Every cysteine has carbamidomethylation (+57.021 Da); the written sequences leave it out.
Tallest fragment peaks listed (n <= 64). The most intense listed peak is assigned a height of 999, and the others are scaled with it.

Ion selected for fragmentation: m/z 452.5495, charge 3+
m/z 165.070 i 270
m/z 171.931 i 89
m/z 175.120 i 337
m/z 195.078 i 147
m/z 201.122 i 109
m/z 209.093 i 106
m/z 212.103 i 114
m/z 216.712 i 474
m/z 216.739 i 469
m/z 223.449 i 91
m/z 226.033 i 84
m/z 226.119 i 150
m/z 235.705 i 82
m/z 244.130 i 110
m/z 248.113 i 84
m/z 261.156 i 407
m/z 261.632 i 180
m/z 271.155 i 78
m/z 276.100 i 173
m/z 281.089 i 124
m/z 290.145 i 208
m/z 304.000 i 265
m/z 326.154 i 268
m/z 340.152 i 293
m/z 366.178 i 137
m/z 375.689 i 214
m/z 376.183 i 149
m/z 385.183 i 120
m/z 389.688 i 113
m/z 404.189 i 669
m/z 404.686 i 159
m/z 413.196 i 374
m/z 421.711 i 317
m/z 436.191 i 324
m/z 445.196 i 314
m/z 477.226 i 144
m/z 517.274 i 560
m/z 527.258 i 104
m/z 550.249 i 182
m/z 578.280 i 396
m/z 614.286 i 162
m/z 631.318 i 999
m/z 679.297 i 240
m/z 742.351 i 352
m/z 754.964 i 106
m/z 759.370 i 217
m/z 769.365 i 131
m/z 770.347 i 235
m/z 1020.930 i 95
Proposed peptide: GAHFHEVTTDNK
Confidence in the match: very strong, 99%
PTMs: none
Chemical formula: C58H86N18O20
Precursor mass error: +0.1 ppm
Intensity explained: 24%
Cleavages seen: 8 of 11
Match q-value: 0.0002
Organism: Danio rerio
Neutral mass: 1354.627 Da
Stretches of unproven order: G1-A2, H3-F4, N11-K12
What each peak is:
244.130 → y2-NH3
248.113 → b3-H2O
261.156 → y2
340.152 → b6++
366.178 → int. HEV
376.183 → y3
389.688 → b7++
413.196 → b4
477.226 → y4
550.249 → b5
578.280 → y5
614.286 → y10++
679.297 → b6

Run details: This sample is of Danio rerio origin. Outer segments isolated from dissected retinae, sucrose gradient enrichment, iST kit digestion (trypsin), iRT spike-in; nanoLC C18 (M-Class) on Q Exactive HF-X, DDA top20 HCD, label-free quantification. The enzyme used for digestion was trypsin. Fragmented using HCD.